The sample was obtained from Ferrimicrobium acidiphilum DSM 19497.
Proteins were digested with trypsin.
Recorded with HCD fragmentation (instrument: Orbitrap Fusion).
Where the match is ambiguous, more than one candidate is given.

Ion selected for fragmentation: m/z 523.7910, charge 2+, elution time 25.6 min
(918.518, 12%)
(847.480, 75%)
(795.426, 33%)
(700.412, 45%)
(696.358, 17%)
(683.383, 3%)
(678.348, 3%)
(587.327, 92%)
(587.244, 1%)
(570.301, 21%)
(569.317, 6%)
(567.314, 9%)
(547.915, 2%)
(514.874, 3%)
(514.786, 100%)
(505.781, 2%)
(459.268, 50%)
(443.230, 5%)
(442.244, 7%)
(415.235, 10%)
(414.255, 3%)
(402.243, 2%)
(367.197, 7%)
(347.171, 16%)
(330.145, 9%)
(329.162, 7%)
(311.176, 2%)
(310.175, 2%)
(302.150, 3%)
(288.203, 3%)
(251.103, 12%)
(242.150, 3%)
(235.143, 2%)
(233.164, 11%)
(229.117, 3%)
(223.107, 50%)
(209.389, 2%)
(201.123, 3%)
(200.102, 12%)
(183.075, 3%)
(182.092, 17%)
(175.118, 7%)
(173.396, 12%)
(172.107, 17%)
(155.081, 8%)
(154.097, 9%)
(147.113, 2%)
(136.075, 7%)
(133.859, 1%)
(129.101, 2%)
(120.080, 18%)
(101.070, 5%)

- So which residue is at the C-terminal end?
  That is arginine (R).

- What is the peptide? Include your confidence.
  {"QAFIQGNLR": 0.99}

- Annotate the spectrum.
  175.12: y1; 288.20: y2; 402.24: y3; 459.27: y4; 587.33: y5; 700.41: y6; 847.48: y7; 918.52: y8; 200.10: b2; 347.17: b3; 683.38: y6-17; 182.09: b2-18; 183.08: b2-17; 329.16: b3-18; 330.15: b3-17; 442.24: b4-18; 443.23: b4-17; 570.30: b5-18; 101.07: a1; 172.11: a2; 514.79: parent-18^2; 242.15: internal-IQ; 120.08: imm. F
Apparently also in the isolation window: SYVESIGYK [z=2] - 147.11: y1; 251.10: b2; 310.18: y2; 367.20: y3; 567.31: y5; 696.36: y6; 795.43: y7